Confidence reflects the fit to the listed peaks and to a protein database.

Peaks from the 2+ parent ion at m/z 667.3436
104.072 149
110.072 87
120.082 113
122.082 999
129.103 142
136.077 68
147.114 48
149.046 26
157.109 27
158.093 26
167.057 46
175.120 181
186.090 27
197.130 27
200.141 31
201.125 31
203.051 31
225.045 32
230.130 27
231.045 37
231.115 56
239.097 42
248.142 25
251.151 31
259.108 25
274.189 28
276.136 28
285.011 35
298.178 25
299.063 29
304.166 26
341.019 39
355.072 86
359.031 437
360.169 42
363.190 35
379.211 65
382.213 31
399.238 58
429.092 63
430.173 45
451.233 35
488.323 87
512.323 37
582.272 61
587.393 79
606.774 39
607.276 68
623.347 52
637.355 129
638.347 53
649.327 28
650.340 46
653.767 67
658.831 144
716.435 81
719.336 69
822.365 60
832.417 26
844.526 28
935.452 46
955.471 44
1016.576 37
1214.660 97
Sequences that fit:
1) RLEIPGC[Carbamidomethyl]EGFR | moderate, 65%
Annotated peaks:
104.072 149 n/a
110.072 87 n/a
120.082 113 imm F
122.082 999 n/a
129.103 142 n/a
136.077 68 n/a
147.114 48 n/a
149.046 26 n/a
157.109 27 y1-18
158.093 26 y1-17
167.057 46 n/a
175.120 181 y1
186.090 27 n/a
197.130 27 n/a
200.141 31 n/a
201.125 31 n/a
203.051 31 n/a
225.045 32 n/a
230.130 27 n/a
231.045 37 n/a
231.115 56 n/a
239.097 42 n/a
248.142 25 n/a
251.151 31 n/a
259.108 25 n/a
274.189 28 n/a
276.136 28 n/a
285.011 35 n/a
298.178 25 n/a
299.063 29 n/a
304.166 26 n/a
341.019 39 n/a
355.072 86 n/a
359.031 437 n/a
360.169 42 n/a
363.190 35 n/a
379.211 65 y3
382.213 31 b3-17
399.238 58 b3
429.092 63 n/a
430.173 45 n/a
451.233 35 n/a
488.323 87 n/a
512.323 37 b4
582.272 61 n/a
587.393 79 n/a
606.774 39 n/a
607.276 68 n/a
623.347 52 n/a
637.355 129 n/a
638.347 53 n/a
649.327 28 n/a
650.340 46 n/a
653.767 67 n/a
658.831 144 precursor-17^2
716.435 81 n/a
719.336 69 n/a
822.365 60 y7
832.417 26 n/a
844.526 28 n/a
935.452 46 y8
955.471 44 b8
1016.576 37 n/a
1214.660 97 n/a

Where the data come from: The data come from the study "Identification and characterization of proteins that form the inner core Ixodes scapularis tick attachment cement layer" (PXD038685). Species listed for the study: Ixodes scapularis and Oryctolagus cuniculus. Conditions of this sample: extract: urea protein extract, trypsin digest. Cleaved with trypsin. Instrument | Q Exactive HF.